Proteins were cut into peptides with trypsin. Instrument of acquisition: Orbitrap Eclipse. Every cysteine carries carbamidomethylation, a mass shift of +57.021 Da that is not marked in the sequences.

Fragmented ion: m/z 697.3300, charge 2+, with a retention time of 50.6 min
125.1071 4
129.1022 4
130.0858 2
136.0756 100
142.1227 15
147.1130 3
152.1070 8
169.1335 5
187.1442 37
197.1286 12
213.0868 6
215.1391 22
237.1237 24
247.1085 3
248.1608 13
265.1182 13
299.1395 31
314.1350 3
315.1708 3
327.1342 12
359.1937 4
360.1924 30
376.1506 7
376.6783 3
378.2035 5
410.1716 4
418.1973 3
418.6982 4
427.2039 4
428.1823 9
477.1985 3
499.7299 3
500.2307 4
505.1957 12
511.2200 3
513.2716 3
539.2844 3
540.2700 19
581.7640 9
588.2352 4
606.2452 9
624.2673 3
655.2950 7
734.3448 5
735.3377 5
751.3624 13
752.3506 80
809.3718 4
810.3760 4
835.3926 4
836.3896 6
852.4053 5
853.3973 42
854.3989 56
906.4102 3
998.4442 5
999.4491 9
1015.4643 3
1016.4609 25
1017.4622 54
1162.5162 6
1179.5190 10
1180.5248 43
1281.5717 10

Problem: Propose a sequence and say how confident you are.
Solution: LTYYTPDYQ[Deamidated]TK (strong, 95%)

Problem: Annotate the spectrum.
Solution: 129.1022 is y1-H2O, 130.0858 is y1-NH3, 136.0756 is immonium Y, 147.1130 is y1, 187.1442 is a2, 197.1286 is b2-H2O, 213.0868 is internal-PD, 215.1391 is b2, 237.1237 is internal-TY-CO, 247.1085 is internal-TY-H2O, 248.1608 is y2, 265.1182 is internal-TY, 299.1395 is internal-YY-CO, 314.1350 is internal-TPD, 327.1342 is internal-YY, 359.1937 is y3-H2O, 360.1924 is b3-H2O, 376.1506 is internal-PDY, 376.6783 is y6²⁺, 378.2035 is b3, 410.1716 is internal-TYY-H2O, 418.1973 is y7-H2O²⁺, 427.2039 is y7²⁺, 428.1823 is internal-TYY, 477.1985 is internal-YTPD, 499.7299 is y8-H2O²⁺, 505.1957 is internal-PDYQ[Deamidated], 540.2700 is y4, 606.2452 is internal-PDYQ[Deamidated]T, 655.2950 is y5, 734.3448 is y6-H2O, 752.3506 is y6, 835.3926 is y7-H2O, 836.3896 is b7-H2O, 853.3973 is y7, 854.3989 is b7, 998.4442 is y8-H2O, 999.4491 is b8-H2O, 1016.4609 is y8, 1017.4622 is b8, 1179.5190 is y9

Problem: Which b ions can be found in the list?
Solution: b2, b3, b7 and b8.

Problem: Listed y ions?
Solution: y1, y2, y4, y5, y6, y7, y8 and y9.

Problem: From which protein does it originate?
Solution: Ribulose bisphosphate carboxylase large chain (rbcL, P04717, Pisum sativum), residues 22 to 32; number of other genes with the same peptide: 6.

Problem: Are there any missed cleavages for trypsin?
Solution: It has none.